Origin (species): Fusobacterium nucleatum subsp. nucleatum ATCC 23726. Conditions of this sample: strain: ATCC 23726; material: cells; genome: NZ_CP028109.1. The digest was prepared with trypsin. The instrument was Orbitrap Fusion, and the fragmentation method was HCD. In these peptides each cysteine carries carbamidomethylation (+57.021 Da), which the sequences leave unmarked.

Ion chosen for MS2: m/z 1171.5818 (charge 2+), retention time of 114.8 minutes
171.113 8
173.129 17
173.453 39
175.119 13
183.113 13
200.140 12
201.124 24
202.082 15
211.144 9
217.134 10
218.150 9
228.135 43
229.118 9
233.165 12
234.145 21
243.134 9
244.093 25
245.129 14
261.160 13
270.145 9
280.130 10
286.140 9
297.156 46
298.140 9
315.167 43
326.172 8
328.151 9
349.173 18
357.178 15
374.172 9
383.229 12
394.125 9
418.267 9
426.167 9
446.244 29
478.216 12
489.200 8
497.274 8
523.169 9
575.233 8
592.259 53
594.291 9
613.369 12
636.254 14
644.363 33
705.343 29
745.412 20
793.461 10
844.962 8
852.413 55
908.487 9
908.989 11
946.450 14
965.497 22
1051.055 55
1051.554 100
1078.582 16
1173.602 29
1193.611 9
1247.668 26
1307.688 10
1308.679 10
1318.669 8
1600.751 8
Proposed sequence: LNSLNSIEDYDIIFINEDSK, 90%
Modified residues: none | Error: +7.0 ppm | Cleavages seen: 12 of 19 | Protein: Molybdate ABC transporter substrate-binding protein (HMPREF0397_0574, D5RBI9) | Position in protein: 61-80 | Protein's organism: Fusobacterium nucleatum | Measured neutral mass: 2341.149 Da | Order not shown by the fragments: L1-N2, L4-I7, E8-Y10, S19-K20
Explained peaks: {"234.15": "y2", "349.17": "y3", "478.22": "y4", "592.26": "y5", "705.34": "y6", "852.41": "y7", "965.50": "y8", "1078.58": "y9", "1193.61": "y10", "1600.75": "y13", "228.14": "b2", "315.17": "b3", "575.23": "y5-NH3", "297.16": "b3-H2O", "298.14": "b3-NH3", "200.14": "a2", "357.18": "INE internal", "394.13": "DYD internal", "523.17": "EDYD internal"}